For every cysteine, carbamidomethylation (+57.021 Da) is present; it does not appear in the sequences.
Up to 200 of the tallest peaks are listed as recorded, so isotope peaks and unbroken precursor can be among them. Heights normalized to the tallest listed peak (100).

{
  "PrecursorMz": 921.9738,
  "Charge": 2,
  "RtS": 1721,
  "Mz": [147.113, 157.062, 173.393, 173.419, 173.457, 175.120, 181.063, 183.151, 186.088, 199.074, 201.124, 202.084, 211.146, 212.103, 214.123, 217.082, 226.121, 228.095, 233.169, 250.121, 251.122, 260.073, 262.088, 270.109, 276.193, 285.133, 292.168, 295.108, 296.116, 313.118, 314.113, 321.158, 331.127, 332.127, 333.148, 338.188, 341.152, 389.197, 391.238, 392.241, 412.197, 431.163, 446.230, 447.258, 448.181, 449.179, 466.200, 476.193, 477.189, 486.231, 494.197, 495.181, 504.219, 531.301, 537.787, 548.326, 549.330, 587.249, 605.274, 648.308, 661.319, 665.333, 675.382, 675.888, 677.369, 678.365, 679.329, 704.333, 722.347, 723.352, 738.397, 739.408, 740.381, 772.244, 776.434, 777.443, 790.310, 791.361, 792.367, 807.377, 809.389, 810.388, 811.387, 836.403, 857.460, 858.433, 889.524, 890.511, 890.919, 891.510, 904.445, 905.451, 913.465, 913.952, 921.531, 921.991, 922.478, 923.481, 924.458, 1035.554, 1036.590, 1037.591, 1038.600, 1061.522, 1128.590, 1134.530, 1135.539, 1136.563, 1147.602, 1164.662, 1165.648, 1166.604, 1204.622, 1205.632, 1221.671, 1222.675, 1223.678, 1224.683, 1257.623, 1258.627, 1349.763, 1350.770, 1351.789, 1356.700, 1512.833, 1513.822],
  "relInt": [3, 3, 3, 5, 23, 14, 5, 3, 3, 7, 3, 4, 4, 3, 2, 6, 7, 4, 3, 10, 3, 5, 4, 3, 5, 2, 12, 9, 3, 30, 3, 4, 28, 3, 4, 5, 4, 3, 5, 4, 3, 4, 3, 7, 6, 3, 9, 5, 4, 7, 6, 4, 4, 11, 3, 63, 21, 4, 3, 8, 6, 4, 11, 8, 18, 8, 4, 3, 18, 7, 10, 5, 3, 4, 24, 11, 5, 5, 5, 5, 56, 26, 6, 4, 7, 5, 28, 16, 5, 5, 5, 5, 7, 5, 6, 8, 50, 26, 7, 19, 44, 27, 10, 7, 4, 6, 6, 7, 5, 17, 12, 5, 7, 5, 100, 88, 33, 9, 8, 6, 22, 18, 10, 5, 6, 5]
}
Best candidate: ESNYKGQFIVEPLYR [99%]
Elemental formula: C85H127N21O25; Theoretical neutral mass: 1841.9312 Da; Mass error: +1.0 ppm; Share of listed intensity explained: 55%; Backbone bonds with an ion: 13 of 14; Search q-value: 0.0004; Species: Fusobacterium nucleatum
What each peak is: y1 at 175.120; int. PL-28 at 183.151; int. GQ at 186.088; b2-18 at 199.074; int. SN at 202.084; int. PL at 211.146; b2 at 217.082; int. YK at 292.168; b3-18 at 313.118; y2-17 at 321.158; b3 at 331.127; b3 iso1 at 332.127; y2 at 338.188; a4 at 466.200; b4 at 494.197; y4-17 at 531.301; y4 at 548.326; y4 iso1 at 549.330; b11^2+ at 648.308; y11^2+ at 675.382; y11^2+ iso1 at 675.888; y5 at 677.369; y6 at 776.434; y6 iso1 at 777.443; b7 at 807.377; y14^2+ at 857.460; y7 at 889.524; parent-17^2+ at 913.465; y8 at 1036.590; y8 iso1 at 1037.591; y8 iso2 at 1038.600; y9-17 at 1147.602; y9 at 1164.662; b10 at 1166.604; y10-17 at 1204.622; y10-17 iso1 at 1205.632; y10 at 1221.671; y10 iso1 at 1222.675; y10 iso2 at 1223.678; y10 iso3 at 1224.683; y11 at 1349.763; y11 iso1 at 1350.770; y12 at 1512.833

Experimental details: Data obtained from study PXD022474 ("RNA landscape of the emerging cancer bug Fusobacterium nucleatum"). In terms of species, the sample is from Fusobacterium nucleatum subsp. nucleatum ATCC 23726. Sample details: strain: ATCC 23726. The protease used was trypsin. Data were collected with HCD fragmentation on Orbitrap Fusion.